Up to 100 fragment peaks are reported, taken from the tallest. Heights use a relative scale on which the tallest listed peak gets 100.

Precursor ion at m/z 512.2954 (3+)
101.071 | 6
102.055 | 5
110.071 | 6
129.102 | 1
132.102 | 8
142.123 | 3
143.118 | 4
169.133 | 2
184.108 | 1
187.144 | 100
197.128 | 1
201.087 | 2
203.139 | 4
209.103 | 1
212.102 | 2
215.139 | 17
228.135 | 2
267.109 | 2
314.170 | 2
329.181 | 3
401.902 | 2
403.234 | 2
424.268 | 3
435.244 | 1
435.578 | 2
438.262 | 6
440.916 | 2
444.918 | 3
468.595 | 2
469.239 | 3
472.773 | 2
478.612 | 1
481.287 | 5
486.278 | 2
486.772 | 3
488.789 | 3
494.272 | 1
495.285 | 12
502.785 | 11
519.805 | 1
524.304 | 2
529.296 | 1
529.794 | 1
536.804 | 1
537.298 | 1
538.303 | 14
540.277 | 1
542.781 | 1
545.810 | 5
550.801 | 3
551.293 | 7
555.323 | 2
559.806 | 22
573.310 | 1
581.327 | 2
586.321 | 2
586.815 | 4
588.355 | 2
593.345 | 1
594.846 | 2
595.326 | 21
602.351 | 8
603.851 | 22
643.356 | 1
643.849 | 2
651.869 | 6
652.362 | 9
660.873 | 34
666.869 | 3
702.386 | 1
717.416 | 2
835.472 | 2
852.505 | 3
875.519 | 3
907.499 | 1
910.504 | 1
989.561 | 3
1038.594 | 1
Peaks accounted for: y1 = 132.102; y2 = 203.139; y4 = 469.239; y5 = 540.277; y8 = 910.504; y9 = 1038.594; y9++ = 519.805; y10++ = 555.323; y11++ = 603.851; y12++ = 660.873; y12+++ = 440.916; y13++ = 717.416; y13+++ = 478.612; b2 = 215.139; b3 = 329.181; b11++ = 602.351; b12++ = 666.869; b13++ = 702.386; y3-H2O = 314.170; y11-H2O++ = 594.846; y12-H2O++ = 651.869; y12-NH3++ = 652.362; b2-H2O = 197.128; b11-H2O++ = 593.345; a2 = 187.144; internal NP-CO = 184.108; internal EA = 201.087; internal AH = 209.103; internal NP = 212.102; internal IN = 228.135; internal HE = 267.109; imm. E = 102.055; imm. H = 110.071
Best match: TINPAKRITAHEAL, probability 99%
Mods: none | Formula: C67H115N21O20 | Calculated monoisotopic mass: 1533.8627 Da | Precursor mass error: +1.1 ppm | Share of listed intensity explained: 59% | Cleavages seen: 11 of 13 | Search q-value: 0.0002 | Protein: Calcium/calmodulin-dependent protein kinase type II subunit beta (CAMK2B, Q13554) | Protein positions: 254-267 | Organism: Homo sapiens | Observed mass: 1533.864 Da | Order not shown by the fragments: R7-T9

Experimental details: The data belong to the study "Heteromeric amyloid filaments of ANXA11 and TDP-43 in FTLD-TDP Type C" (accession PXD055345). Sample species: Homo sapiens. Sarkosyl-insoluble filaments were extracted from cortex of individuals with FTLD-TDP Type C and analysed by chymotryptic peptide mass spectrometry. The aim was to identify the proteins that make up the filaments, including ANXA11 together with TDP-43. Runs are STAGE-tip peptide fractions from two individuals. Conditions of this sample: material: prefrontal cortex, sarkosyl-insoluble filament extract; clinical group: FTLD-TDP type C; extract: sarkosyl-insoluble, chymotrypsin digest; fraction: 3. The proteins underwent chymotrypsin digestion. The instrument in this experiment was Q Exactive Plus; ions were fragmented by HCD.